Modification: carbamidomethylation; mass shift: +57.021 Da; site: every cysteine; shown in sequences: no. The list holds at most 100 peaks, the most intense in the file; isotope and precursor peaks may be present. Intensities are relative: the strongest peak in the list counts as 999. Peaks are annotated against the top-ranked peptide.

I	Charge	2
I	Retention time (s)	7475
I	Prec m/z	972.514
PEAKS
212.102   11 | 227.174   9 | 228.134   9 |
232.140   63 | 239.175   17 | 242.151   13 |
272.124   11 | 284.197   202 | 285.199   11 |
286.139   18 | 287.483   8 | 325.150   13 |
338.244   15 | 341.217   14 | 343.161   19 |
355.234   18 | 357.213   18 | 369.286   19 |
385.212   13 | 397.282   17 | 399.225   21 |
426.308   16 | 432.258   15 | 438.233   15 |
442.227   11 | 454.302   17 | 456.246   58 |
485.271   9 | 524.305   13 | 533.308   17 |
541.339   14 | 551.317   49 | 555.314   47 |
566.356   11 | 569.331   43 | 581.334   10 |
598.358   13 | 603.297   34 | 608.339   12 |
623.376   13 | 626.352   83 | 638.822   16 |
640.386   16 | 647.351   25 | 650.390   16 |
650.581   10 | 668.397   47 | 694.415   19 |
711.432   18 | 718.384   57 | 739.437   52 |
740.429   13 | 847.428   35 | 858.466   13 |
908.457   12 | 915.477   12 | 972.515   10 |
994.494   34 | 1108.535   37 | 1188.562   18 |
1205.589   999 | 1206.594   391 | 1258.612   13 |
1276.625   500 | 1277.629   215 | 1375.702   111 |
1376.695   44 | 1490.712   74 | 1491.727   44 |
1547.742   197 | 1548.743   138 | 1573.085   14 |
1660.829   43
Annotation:
- int(PN), 212.102
- int(LL), 227.174
- y2, 232.140
- int(GDV), 272.124
- b3, 284.197
- b3 isotope, 285.199
- int(LGD), 286.139
- int(GDVA), 343.161
- a4, 369.286
- b4, 397.282
- int(LLGD), 399.225
- a5, 426.308
- y4, 432.258
- b5, 454.302
- y5, 533.308
- b6-H2O, 551.317
- b6, 569.331
- y11++, 603.297
- y12++, 638.822
- y6, 647.351
- b7-H2O, 650.390
- b7, 668.397
- y7, 718.384
- b8, 739.437
- y8, 847.428
- prec++, 972.515
- y9, 994.494
- y10, 1108.535
- y11-NH3, 1188.562
- y11, 1205.589
- y11 isotope, 1206.594
- y12-H2O, 1258.612
- y12, 1276.625
- y12 isotope, 1277.629
- y13, 1375.702
- y13 isotope, 1376.695
- y14, 1490.712
- y14 isotope, 1491.727
- y15, 1547.742
- y15 isotope, 1548.743
- y16, 1660.829
Best hit: GLLLGDVAPNFEANTTVGR
ID confidence: very high
Modified residues: none | Elemental formula: C85H138N24O28 | Explained intensity: 87% | Bond coverage: 14 of 18 | Source protein: Peroxiredoxin-6 (PRDX6, P30041) | Location: 4-22 | Taxon: Homo sapiens | Precursor neutral mass: 1943.013 Da | Order not shown by the fragments: G1-L3, T16-V17, G18-R19

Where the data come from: The sample was obtained from Homo sapiens. Fragmentation mode: HCD.